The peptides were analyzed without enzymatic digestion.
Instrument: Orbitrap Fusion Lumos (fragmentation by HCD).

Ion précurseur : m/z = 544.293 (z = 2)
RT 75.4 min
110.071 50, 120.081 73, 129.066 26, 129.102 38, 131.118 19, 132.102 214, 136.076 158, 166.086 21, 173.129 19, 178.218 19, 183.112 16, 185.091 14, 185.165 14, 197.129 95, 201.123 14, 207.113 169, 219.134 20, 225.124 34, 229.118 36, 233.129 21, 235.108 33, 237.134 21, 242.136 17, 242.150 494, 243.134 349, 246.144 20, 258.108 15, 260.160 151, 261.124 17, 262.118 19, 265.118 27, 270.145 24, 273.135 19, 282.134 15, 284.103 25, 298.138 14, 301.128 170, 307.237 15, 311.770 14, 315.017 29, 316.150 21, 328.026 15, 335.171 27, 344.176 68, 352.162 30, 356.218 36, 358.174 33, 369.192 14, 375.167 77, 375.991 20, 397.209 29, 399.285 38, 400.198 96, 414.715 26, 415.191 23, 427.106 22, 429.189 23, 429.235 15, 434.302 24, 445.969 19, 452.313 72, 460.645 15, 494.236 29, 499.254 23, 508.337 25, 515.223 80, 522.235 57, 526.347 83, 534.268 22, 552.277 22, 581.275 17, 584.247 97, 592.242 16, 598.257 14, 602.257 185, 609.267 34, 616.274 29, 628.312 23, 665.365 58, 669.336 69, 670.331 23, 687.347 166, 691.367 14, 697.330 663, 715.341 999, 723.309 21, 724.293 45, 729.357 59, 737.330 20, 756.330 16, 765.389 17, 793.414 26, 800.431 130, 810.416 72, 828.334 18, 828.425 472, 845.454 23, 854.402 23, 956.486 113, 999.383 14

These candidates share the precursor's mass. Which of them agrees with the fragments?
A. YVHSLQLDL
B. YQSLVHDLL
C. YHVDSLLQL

YHVDSLLQL (C).

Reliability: 99%
Labelled peaks: b6 (715.34) | b6-H2O (697.33) | y2-H2O (242.15) | b7 (828.43) | y2-NH3 (243.13) | y1 (132.10) | b5 (602.26) | b2 (301.13) | a6 (687.35) | immonium Y (136.08) | y2 (260.16) | a7 (800.43) | b8 (956.49) | b5-H2O (584.25) | b3 (400.20) | b4 (515.22) | b7-H2O (810.42) | immonium H (110.07) | y3-NH3 (356.22) | b6++ (358.17) | internal HVD (352.16) | b7++ (414.72) | internal DSL (316.15) | internal HV (237.13) | a2 (273.14) | internal SL-CO (173.13) | internal SL-H2O (183.11) | internal DSLL (429.24) | internal SL (201.12) | internal DSL-H2O (298.14)